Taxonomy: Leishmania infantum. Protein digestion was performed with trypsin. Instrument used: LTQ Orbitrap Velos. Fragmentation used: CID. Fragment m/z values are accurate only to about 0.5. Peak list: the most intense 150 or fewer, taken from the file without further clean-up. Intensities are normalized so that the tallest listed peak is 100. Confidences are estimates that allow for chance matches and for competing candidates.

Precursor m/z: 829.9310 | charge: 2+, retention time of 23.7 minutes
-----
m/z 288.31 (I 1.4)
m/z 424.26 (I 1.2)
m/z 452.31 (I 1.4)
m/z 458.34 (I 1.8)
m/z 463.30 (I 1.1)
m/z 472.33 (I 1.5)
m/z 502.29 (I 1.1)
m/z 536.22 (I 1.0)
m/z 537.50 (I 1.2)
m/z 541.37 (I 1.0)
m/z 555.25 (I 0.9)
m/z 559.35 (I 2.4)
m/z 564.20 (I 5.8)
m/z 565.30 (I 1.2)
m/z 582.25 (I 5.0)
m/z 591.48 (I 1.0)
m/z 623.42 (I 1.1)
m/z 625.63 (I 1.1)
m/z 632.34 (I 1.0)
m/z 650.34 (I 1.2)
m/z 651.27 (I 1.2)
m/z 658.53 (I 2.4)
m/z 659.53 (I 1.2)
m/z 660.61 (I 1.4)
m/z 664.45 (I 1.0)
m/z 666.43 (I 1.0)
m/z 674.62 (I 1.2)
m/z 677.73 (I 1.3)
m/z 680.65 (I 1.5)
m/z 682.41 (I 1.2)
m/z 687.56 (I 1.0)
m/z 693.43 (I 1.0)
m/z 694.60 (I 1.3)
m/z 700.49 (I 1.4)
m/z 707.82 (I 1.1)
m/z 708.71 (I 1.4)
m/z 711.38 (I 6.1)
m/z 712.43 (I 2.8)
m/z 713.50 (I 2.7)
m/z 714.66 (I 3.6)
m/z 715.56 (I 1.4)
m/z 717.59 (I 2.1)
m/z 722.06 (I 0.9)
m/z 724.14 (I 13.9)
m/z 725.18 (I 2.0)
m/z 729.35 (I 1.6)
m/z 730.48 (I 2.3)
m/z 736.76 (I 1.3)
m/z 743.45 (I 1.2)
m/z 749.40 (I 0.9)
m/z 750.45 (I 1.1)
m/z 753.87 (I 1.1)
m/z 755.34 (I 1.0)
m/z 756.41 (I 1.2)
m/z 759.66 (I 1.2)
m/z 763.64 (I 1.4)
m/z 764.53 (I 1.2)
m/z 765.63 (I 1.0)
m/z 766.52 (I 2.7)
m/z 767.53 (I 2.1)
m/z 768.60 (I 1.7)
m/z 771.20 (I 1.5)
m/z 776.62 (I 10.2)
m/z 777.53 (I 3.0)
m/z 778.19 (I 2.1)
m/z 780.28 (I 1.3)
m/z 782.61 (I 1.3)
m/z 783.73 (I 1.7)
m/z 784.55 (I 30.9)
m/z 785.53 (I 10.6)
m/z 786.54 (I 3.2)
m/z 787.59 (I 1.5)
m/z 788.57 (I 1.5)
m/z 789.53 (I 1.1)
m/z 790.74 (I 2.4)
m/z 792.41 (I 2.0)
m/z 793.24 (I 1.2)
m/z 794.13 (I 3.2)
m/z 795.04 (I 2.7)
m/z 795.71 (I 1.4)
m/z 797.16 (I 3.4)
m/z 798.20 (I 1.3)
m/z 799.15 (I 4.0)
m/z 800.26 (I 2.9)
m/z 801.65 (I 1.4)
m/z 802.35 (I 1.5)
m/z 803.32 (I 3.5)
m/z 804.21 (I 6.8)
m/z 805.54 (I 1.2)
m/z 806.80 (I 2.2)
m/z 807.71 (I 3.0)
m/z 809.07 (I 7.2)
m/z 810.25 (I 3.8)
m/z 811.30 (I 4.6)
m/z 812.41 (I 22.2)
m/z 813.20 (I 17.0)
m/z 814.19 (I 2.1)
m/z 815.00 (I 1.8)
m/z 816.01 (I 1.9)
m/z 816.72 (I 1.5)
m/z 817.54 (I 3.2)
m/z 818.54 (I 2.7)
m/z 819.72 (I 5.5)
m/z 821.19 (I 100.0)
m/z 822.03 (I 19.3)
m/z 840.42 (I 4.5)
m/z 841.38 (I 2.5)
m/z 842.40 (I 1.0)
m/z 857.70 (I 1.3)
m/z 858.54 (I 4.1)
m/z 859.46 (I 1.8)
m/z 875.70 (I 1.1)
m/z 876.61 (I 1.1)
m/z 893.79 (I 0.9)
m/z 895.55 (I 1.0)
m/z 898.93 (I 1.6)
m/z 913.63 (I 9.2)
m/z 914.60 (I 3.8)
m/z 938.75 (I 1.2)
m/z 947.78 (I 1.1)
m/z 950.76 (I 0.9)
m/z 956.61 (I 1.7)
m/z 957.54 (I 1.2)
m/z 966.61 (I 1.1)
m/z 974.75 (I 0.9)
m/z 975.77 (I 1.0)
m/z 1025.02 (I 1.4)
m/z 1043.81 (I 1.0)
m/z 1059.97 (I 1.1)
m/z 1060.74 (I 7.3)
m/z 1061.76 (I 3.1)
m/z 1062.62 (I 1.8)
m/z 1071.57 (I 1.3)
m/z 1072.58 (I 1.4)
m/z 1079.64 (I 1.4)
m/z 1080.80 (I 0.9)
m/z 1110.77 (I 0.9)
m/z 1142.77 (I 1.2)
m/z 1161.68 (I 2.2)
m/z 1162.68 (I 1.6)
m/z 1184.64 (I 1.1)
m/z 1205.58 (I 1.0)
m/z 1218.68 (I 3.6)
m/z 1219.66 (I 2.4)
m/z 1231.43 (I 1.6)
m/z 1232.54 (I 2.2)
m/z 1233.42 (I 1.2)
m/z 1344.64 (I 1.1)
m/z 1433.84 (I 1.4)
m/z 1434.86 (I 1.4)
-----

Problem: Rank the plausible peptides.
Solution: QPNTGTFEPQTGLIR - 0.99

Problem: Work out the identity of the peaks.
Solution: 821.19 precursor-H2O++, 784.55 y7, 785.53 y7 13C, 913.63 y8, 1060.74 y9, 582.25 b6-NH3, 858.54 b8-NH3, 914.60 y8 13C, 1218.68 y11, 1061.76 y9 13C, 766.52 y7-H2O, 559.35 y5, 1219.66 y11 13C, 1161.68 y10, 717.59 y13++, 859.46 b8-NH3 13C, 1162.68 y10 13C

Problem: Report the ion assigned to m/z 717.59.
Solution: m/z 717.59: y13++, the last 13 residues (NTGTFEPQTGLIR), charge 2+.

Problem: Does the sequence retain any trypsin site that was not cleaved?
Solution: Zero.

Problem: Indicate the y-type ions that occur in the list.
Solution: y5, y7, y8, y9, y10, y11 and y13.